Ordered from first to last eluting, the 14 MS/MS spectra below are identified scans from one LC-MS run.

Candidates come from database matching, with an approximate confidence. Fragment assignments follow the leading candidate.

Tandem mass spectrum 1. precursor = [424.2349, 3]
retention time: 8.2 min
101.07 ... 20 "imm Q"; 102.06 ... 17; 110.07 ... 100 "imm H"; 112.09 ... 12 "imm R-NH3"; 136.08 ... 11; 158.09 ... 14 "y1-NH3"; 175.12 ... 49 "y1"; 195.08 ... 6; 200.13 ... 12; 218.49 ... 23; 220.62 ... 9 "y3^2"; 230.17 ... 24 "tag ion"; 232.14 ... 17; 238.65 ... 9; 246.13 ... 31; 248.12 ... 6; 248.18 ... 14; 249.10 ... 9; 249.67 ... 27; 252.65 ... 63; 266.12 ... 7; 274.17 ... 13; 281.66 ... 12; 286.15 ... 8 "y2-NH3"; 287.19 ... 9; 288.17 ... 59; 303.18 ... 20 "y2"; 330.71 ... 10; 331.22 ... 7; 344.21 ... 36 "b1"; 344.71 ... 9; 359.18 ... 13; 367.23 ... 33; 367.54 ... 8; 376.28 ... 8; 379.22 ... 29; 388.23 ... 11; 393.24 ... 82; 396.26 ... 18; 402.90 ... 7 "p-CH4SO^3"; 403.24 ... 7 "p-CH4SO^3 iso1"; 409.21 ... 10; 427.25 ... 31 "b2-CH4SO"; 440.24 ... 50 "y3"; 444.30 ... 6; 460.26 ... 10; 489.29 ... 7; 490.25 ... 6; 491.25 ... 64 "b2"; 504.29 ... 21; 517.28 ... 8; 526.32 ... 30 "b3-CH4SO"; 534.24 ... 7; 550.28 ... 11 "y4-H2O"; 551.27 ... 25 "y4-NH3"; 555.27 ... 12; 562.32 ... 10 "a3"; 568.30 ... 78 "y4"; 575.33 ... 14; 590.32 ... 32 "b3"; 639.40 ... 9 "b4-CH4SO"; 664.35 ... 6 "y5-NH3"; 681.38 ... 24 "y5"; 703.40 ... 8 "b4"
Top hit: [+229.1629]-NM[+15.9949]VIQHQR
Certainty: confident
Alternative assignments: none found
Measured neutral mass: 1269.683 Da | Residues the ladder does not order: none

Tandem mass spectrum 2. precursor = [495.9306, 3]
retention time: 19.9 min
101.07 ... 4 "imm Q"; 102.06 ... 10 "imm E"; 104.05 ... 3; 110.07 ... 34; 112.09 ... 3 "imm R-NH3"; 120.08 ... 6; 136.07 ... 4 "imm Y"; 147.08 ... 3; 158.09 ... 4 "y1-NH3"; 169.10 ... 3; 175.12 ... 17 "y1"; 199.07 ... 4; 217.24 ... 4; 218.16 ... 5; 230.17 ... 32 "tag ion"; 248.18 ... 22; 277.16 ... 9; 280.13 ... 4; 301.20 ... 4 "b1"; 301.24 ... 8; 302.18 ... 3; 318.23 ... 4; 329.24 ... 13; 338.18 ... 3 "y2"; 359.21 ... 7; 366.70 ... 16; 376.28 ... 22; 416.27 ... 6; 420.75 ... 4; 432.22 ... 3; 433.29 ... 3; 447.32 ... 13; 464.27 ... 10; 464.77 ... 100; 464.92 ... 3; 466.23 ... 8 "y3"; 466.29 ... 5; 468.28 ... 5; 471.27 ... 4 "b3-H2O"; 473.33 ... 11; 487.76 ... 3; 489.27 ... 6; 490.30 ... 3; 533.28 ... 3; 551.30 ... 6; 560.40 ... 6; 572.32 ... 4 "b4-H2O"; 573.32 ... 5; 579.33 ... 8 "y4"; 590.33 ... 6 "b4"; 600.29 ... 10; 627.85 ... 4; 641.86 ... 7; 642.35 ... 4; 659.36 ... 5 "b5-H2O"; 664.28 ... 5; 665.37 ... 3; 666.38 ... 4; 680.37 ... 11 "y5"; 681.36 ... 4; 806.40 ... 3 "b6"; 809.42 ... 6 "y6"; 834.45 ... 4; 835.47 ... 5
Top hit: [+229.1629]-ASTTSETIQYR
Certainty: confident
Alternative assignments: none found
Measured neutral mass: 1484.770 Da | Residues the ladder does not order: S2-T4

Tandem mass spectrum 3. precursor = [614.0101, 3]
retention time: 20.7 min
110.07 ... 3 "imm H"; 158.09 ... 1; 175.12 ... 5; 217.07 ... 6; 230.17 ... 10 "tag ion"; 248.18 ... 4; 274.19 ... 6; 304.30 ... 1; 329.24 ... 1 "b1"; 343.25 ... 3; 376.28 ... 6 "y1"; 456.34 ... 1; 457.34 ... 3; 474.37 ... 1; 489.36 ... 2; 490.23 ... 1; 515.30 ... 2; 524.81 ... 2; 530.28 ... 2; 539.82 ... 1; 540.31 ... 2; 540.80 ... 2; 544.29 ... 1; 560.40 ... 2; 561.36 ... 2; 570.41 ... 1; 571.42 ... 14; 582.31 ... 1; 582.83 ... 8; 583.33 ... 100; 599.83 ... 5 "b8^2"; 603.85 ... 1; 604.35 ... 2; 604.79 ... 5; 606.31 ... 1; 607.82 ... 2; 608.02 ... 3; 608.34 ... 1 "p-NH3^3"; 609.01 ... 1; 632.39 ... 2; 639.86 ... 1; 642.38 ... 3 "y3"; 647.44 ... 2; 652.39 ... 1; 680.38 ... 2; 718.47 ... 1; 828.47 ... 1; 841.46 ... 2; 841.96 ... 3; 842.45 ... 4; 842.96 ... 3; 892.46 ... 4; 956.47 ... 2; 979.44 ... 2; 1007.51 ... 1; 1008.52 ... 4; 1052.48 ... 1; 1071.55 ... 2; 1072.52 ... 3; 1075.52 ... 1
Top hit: [+229.1629]-VFQPRPEDHEK[+229.1629]
Certainty: fairly confident
Alternative assignments: none found
Measured neutral mass: 1839.008 Da | Residues the ladder does not order: F2-D8, H9-E10

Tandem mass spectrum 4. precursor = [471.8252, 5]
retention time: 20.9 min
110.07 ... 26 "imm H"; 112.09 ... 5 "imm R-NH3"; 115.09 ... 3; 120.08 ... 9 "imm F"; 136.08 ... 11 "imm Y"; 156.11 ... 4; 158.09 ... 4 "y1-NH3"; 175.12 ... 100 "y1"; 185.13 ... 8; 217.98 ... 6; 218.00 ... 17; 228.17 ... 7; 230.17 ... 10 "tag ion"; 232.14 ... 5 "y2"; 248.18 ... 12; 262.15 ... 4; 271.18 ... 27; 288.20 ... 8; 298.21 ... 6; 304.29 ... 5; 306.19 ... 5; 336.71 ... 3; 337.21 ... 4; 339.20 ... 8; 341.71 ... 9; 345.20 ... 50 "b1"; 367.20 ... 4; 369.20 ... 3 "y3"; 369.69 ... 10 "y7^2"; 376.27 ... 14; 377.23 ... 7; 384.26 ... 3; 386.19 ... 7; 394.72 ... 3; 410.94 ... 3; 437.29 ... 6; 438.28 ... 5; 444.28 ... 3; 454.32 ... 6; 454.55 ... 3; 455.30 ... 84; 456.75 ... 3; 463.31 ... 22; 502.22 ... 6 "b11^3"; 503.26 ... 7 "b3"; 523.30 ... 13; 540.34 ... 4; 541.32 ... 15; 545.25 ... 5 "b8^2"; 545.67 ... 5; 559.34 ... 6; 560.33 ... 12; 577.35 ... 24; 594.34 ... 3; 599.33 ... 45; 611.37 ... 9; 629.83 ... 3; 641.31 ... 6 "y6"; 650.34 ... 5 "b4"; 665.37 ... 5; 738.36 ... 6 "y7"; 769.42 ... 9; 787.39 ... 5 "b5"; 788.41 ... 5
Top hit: [+229.1629]-DASFHC[+57.0215]AAHYDLPSGQHGR
Certainty: confident
Alternative assignments: none found
Measured neutral mass: 2354.090 Da | Residues the ladder does not order: A2-S3, C6-A8, H9-D11, S14-Q16

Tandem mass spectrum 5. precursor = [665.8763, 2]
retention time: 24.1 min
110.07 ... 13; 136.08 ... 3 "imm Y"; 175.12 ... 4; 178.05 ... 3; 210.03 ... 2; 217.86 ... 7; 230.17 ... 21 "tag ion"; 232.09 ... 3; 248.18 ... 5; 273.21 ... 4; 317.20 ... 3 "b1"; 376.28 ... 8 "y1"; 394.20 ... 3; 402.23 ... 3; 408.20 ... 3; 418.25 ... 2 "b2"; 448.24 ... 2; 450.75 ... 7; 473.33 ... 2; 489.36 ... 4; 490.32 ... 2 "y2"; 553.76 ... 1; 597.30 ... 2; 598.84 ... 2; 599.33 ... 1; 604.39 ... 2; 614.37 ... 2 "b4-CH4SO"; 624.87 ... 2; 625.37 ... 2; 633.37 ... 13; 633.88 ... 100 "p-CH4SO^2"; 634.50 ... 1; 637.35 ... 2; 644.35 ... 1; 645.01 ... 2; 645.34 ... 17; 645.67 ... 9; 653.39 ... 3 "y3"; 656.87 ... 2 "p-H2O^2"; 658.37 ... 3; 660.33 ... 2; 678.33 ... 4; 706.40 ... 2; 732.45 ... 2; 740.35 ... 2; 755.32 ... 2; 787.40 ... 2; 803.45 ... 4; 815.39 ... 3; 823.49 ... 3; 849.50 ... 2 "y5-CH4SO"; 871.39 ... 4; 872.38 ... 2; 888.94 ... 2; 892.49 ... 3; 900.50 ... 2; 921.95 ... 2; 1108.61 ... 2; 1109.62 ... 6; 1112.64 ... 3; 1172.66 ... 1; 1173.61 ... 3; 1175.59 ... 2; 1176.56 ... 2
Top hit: [+229.1629]-STM[+15.9949]LYNK[+229.1629]
Certainty: fairly confident
Alternative assignments: none found
Measured neutral mass: 1329.738 Da | Residues the ladder does not order: M3-L4

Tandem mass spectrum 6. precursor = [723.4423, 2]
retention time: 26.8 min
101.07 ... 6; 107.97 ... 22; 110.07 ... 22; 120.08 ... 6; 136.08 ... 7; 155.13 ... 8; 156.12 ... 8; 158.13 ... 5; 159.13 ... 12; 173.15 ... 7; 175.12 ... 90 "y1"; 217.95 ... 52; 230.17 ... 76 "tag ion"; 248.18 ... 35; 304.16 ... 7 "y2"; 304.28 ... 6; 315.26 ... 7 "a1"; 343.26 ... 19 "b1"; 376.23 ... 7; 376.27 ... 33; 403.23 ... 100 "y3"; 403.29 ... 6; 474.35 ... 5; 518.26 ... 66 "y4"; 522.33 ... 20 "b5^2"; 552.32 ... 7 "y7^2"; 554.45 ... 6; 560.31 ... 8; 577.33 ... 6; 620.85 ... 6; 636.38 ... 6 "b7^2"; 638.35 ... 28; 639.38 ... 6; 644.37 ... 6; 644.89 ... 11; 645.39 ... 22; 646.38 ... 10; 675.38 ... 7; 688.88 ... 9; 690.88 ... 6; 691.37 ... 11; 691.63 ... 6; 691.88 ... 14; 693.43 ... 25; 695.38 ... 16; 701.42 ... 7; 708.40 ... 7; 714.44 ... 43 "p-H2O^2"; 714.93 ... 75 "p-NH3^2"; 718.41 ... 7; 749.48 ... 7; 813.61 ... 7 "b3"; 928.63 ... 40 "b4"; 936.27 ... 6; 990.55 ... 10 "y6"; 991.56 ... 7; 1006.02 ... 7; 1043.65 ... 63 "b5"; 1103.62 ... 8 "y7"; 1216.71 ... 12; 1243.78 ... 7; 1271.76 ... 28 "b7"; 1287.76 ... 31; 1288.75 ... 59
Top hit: [+229.1629]-LIK[+229.1629]DDVER
Certainty: confident
Alternative assignments: none found
Measured neutral mass: 1444.870 Da | Residues the ladder does not order: none

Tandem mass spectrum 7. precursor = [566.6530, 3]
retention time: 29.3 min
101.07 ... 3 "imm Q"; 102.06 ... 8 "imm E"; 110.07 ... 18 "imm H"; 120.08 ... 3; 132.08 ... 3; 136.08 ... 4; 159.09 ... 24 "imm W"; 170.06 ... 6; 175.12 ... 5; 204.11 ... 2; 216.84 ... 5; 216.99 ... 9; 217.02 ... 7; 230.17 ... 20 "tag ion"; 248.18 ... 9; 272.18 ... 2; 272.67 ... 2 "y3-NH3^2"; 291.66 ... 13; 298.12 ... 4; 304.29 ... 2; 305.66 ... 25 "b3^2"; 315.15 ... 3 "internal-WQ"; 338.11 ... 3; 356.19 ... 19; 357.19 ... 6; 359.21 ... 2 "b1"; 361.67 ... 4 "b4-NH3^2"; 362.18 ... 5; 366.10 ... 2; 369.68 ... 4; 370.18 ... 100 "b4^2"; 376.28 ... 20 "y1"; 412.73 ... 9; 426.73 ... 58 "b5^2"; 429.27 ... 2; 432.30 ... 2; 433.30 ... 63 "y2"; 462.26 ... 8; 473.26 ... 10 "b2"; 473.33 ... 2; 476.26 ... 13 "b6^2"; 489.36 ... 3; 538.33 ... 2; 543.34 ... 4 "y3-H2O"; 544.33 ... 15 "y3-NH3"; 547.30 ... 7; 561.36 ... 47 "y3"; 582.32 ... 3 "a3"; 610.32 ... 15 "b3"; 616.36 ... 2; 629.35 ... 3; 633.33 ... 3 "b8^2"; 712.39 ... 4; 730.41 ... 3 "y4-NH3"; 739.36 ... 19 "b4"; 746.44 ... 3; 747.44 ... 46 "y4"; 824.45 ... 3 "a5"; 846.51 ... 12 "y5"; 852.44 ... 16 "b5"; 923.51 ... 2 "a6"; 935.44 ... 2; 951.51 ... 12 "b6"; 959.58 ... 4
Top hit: [+229.1629]-ENHELVWQGK[+229.1629]
Certainty: confident
Alternative assignments: none found
Measured neutral mass: 1696.937 Da | Residues the ladder does not order: none

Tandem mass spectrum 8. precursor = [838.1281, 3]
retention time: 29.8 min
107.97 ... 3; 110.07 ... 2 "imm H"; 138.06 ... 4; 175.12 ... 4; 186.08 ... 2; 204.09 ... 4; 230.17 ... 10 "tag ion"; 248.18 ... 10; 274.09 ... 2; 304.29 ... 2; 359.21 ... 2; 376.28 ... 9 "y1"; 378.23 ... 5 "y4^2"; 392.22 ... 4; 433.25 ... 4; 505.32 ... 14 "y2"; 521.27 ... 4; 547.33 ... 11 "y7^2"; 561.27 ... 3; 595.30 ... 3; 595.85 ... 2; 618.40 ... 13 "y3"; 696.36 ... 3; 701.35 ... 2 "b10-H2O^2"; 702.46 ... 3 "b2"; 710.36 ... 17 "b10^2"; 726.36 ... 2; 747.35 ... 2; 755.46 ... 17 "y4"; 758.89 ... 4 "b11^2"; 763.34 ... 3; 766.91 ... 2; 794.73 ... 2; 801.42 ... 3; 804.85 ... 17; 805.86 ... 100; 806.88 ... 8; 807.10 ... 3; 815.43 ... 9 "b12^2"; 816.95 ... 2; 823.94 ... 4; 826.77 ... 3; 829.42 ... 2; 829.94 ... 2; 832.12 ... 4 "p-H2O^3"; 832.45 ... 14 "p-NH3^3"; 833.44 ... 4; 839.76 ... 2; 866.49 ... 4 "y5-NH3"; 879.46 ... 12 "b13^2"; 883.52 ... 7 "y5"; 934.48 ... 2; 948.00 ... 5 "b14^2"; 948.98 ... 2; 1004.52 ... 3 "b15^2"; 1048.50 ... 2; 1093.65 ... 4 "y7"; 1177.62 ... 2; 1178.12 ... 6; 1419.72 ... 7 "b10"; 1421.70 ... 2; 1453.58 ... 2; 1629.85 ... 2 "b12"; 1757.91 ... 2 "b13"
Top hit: [+229.1629]-K[+229.1629]DEESGGGSNPLQHLEK[+229.1629]
Certainty: confident
Alternative assignments: none found
Measured neutral mass: 2511.362 Da | Residues the ladder does not order: K1-D2, E3-N10

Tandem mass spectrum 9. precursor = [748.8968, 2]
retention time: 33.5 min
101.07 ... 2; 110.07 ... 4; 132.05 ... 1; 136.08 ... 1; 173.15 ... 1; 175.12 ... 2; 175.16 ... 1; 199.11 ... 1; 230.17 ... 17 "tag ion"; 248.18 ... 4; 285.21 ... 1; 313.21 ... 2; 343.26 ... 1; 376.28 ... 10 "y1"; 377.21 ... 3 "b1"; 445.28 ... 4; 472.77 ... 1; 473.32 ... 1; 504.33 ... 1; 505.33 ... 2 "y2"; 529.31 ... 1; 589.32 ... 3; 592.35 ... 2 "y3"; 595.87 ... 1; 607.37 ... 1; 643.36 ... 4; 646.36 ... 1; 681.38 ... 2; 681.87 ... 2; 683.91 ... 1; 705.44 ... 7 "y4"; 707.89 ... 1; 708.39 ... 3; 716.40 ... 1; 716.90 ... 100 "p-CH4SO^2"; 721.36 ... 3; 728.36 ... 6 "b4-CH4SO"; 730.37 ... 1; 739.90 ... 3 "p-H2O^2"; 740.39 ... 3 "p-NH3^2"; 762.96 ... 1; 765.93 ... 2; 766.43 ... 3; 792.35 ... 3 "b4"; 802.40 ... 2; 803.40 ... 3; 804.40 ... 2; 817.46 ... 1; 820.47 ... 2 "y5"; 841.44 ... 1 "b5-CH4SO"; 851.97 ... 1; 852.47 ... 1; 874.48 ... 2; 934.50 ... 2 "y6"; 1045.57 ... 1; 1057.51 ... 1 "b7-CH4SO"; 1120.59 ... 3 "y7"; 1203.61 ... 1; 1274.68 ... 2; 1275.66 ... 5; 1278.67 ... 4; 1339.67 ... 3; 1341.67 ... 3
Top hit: [+229.1629]-M[+15.9949]WNDLSEK[+229.1629]
Certainty: fairly confident
Alternative assignments: none found
Measured neutral mass: 1495.779 Da | Residues the ladder does not order: none

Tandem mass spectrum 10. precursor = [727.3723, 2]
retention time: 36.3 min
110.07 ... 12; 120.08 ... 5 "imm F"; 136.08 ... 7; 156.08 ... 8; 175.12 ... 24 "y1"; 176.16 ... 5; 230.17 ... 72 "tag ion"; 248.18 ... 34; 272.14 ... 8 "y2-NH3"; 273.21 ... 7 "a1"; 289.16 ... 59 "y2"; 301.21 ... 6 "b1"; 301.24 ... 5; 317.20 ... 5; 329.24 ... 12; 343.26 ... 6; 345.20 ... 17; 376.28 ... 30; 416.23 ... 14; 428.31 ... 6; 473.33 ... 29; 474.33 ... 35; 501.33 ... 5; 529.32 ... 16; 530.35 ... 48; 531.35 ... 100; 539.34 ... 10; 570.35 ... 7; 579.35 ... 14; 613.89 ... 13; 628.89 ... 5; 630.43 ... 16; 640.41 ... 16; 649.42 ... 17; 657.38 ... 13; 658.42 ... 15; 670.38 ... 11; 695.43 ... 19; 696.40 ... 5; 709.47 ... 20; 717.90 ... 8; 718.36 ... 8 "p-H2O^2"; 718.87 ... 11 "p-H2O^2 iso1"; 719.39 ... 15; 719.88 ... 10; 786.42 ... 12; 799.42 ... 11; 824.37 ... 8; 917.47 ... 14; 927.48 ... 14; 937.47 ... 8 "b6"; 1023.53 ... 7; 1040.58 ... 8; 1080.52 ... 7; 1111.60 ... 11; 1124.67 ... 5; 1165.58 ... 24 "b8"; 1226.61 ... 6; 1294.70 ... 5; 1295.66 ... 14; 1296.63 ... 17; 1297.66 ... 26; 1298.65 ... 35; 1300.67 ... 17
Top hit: [+229.1629]-AC[+57.0215]ESFLLDNR
Certainty: confident
Alternative assignments: none found
Measured neutral mass: 1452.730 Da | Residues the ladder does not order: C2-L6, L7-D8

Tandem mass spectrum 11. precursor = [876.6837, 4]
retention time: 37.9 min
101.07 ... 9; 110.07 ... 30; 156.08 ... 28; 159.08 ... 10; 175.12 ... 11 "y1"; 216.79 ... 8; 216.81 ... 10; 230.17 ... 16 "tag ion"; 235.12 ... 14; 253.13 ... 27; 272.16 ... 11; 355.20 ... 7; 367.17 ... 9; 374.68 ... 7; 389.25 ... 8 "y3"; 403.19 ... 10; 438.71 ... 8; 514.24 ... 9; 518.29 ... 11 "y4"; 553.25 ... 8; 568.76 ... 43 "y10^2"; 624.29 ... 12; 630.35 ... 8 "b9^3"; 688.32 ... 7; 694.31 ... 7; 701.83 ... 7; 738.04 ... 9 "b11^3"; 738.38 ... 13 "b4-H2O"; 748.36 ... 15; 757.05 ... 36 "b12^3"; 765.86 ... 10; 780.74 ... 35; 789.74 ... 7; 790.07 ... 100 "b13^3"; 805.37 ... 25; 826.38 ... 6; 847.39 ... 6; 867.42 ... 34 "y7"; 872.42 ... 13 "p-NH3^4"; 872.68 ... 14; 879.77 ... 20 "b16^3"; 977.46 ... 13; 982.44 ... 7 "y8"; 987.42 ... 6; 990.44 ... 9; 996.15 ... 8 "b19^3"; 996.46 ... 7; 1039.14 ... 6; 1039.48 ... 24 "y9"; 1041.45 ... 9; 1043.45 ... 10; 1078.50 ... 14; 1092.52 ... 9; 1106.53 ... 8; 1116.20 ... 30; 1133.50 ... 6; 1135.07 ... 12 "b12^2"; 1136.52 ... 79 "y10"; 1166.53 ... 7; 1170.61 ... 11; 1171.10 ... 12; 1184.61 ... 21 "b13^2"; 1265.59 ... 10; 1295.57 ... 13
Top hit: [+229.1629]-FYSEK[+229.1629]EC[+57.0215]K[+229.1629]EYC[+57.0215]GVPGDGYEELTR
Certainty: fairly confident
Alternative assignments: none found
Measured neutral mass: 3502.706 Da | Residues the ladder does not order: F1-E9, Y10-C11, G17-E19, L21-T22

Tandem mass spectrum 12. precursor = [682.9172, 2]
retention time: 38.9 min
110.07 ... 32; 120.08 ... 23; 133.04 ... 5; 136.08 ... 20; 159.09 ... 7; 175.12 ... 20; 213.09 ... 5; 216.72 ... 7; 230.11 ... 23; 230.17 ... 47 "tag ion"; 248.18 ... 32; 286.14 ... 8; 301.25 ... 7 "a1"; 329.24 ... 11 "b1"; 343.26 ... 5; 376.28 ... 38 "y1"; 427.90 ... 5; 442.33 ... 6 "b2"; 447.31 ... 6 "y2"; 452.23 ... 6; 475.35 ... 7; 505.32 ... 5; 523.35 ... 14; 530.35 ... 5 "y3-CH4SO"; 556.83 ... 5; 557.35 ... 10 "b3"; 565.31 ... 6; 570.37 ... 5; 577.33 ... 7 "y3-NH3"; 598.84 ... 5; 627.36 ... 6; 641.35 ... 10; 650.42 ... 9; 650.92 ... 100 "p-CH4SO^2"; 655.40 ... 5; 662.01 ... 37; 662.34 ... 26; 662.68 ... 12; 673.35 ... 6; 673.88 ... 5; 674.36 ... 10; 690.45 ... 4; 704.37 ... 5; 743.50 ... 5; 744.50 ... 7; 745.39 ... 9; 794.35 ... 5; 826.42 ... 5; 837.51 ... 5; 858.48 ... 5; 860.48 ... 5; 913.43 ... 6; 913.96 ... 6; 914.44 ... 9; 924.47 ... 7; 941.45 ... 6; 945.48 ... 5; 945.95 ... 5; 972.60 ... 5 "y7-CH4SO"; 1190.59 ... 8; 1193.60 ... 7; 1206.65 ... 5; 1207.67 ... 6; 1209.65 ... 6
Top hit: [+229.1629]-VLDTIM[+15.9949]AK[+229.1629]
Certainty: fairly confident
Alternative assignments: none found
Measured neutral mass: 1363.820 Da | Residues the ladder does not order: T4-M6

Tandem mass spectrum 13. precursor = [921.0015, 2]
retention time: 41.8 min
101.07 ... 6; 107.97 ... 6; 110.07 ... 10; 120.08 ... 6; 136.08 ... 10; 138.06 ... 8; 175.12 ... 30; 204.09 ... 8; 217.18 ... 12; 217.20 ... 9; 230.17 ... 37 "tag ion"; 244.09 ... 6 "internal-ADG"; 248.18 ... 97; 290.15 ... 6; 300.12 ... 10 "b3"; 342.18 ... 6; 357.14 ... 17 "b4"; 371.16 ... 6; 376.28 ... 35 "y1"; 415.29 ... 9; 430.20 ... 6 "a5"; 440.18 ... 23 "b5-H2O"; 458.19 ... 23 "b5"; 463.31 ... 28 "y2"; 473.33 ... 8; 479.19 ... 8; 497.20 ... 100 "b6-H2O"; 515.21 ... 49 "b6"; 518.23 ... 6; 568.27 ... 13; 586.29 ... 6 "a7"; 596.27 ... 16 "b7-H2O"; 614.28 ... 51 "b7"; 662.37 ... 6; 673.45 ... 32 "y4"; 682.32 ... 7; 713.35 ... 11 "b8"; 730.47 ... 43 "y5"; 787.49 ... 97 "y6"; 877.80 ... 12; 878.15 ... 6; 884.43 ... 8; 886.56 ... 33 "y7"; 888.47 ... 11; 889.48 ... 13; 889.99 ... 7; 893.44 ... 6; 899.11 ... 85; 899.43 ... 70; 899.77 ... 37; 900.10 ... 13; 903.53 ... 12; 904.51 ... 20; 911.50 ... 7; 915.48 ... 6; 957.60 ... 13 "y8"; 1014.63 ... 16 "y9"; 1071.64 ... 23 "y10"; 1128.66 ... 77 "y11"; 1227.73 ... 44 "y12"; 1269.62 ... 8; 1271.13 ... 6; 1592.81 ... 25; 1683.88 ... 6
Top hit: [+42.0106]-AADGTGVVGGGAVGGPLSK[+229.1629]
Certainty: confident
Alternative assignments: none found
Measured neutral mass: 1839.988 Da | Residues the ladder does not order: A1-D3, P16-L17

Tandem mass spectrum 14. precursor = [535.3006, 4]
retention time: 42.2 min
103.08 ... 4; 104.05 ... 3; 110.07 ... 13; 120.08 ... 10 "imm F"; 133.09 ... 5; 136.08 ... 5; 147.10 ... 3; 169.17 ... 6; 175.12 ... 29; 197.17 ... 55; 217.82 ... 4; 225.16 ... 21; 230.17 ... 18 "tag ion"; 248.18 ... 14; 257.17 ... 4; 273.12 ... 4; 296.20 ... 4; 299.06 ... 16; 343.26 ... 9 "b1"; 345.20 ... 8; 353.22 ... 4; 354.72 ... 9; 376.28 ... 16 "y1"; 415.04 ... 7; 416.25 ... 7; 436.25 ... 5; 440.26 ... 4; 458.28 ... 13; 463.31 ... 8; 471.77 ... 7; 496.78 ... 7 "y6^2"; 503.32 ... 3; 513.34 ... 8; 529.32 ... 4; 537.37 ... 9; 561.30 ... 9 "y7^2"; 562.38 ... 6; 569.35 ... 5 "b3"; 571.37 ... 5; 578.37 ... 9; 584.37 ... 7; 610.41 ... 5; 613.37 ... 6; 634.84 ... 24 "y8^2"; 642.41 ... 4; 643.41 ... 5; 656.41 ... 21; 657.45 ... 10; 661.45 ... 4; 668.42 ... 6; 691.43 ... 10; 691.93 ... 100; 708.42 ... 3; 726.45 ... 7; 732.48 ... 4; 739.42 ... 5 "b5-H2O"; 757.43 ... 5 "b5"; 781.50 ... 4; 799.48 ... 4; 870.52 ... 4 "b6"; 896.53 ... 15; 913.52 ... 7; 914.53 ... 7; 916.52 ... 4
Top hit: [+229.1629]-LPETSLFETEETRK[+229.1629]
Certainty: fairly confident
Alternative assignments: none found
Measured neutral mass: 2137.173 Da | Residues the ladder does not order: P2-E3, T4-S5, T9-R13

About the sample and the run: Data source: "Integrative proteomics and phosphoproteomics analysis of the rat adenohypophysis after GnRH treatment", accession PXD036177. The sample under study is from Rattus norvegicus. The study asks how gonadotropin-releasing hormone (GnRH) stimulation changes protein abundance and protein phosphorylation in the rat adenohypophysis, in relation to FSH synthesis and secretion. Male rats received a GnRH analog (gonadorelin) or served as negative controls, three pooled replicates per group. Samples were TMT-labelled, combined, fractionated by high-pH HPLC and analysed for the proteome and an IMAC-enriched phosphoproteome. Conditions of this sample: material: adenohypophysis; multiplexed conditions: negative control and GnRH (gonadorelin) treated. Protein digestion was performed with trypsin. Spectra from Q Exactive HF, fragmentation method HCD.